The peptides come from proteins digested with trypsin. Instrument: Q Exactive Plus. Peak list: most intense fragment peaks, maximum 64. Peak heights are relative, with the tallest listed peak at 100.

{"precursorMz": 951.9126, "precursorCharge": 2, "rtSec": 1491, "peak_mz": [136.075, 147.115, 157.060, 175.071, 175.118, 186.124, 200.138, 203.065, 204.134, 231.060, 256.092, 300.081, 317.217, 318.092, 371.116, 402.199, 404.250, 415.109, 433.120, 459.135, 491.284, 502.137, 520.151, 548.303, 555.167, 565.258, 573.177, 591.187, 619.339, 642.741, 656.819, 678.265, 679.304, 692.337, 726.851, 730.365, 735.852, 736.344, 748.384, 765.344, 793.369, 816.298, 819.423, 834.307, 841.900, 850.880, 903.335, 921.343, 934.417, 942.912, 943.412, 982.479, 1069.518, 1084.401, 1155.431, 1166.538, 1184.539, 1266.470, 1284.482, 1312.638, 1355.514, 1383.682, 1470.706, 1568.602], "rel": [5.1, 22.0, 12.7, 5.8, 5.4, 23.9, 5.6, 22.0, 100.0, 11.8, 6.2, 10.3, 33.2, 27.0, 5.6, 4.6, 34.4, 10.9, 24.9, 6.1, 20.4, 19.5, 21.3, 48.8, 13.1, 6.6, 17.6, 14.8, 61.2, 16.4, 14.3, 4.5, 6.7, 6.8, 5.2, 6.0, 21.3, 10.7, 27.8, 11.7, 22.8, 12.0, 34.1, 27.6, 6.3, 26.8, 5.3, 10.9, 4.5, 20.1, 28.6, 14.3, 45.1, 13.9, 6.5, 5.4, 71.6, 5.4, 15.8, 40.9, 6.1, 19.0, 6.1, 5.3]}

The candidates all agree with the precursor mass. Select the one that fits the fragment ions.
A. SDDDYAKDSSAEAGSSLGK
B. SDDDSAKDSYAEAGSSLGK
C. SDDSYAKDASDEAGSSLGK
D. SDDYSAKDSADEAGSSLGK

B fits best.

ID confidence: 99%
Fragment annotation: 147.115 -> y1, 204.134 -> y2, 317.217 -> y3, 404.250 -> y4, 491.284 -> y5, 548.303 -> y6, 619.339 -> y7, 748.384 -> y8, 819.423 -> y9, 982.479 -> y10, 1069.518 -> y11, 1184.539 -> y12, 1312.638 -> y13, 656.819 -> y13 2+, 1383.682 -> y14, 692.337 -> y14 2+, 1470.706 -> y15, 735.852 -> y15 2+, 793.369 -> y16 2+, 850.880 -> y17 2+, 203.065 -> b2, 318.092 -> b3, 433.120 -> b4, 520.151 -> b5, 591.187 -> b6, 834.307 -> b8, 921.343 -> b9, 1084.401 -> b10, 1155.431 -> b11, 1284.482 -> b12, 642.741 -> b12 2+, 1355.514 -> b13, 678.265 -> b13 2+, 186.124 -> y2-H2O, 730.365 -> y8-H2O, 1166.538 -> y12-H2O, 726.851 -> y15-H2O 2+, 300.081 -> b3-H2O, 415.109 -> b4-H2O, 502.137 -> b5-H2O, 573.177 -> b6-H2O, 816.298 -> b8-H2O, 903.335 -> b9-H2O, 1266.470 -> b12-H2O, 1568.602 -> b16-H2O, 175.071 -> a2, 942.912 -> precursor-H2O 2+, 943.412 -> precursor-NH3 2+, 200.138 -> internal-AK, 231.060 -> internal-DD, 402.199 -> internal-DSAK, 136.075 -> immonium Y